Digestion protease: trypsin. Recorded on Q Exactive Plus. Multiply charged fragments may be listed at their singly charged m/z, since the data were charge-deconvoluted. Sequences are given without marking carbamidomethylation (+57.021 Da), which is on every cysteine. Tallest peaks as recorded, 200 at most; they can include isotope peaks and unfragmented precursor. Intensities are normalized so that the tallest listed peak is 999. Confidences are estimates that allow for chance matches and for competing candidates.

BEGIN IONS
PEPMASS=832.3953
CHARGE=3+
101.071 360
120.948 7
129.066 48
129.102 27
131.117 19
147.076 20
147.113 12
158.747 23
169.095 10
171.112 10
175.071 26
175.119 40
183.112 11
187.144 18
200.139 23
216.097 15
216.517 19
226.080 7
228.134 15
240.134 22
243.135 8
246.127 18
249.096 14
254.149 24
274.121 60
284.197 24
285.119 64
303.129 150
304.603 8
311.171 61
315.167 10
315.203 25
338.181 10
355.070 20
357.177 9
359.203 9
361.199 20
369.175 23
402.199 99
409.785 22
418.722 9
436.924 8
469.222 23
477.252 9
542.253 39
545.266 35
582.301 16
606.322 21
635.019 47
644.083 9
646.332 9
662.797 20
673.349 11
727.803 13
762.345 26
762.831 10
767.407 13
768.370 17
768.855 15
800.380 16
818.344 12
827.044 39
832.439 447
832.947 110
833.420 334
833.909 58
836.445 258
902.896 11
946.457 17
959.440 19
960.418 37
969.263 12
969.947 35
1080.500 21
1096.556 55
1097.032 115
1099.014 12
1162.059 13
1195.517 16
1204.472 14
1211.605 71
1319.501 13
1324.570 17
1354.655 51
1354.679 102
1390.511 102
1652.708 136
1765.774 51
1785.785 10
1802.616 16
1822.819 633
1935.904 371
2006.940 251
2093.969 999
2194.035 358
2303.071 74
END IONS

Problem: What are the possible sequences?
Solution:
* SSQVSALGLEAQEDEDPSYKWR (confidence 99%)

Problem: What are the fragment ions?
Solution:
ion	m/z
immonium Q	101.071
a(2)	147.076
int LG	171.112
b(2)	175.071
y(1)	175.119
int QV-CO	200.139
int SQ	216.097
int QV	228.134
int LE	243.135
int LGL	284.197
b(3)-H2O	285.119
b(3)	303.129
int SQV	315.167
y(2)	361.199
b(4)	402.199
y(6)^2	418.722
b(6)-H2O	542.253
y(10)^2	662.797
b(7)	673.349
y(12)^2	762.345
y(13)-NH3^2	818.344
y(6)	836.445
y(15)-H2O^2	902.896
y(16)-H2O^2	959.440
y(8)	1080.500
y(19)^2	1097.032
y(9)	1195.517
y(10)	1324.570
y(13)	1652.708
y(14)	1765.774
y(15)	1822.819
y(16)	1935.904
y(17)	2006.940
y(18)	2093.969
b(21)-H2O	2303.071

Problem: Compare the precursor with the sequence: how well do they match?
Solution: Theory gives m/z 832.3943; the error is then +1.1 ppm.

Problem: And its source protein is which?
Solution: Rho guanine nucleotide exchange factor 35 (ARHGEF35, A5YM69), residues 30 to 51; number of other genes with the same peptide: 1.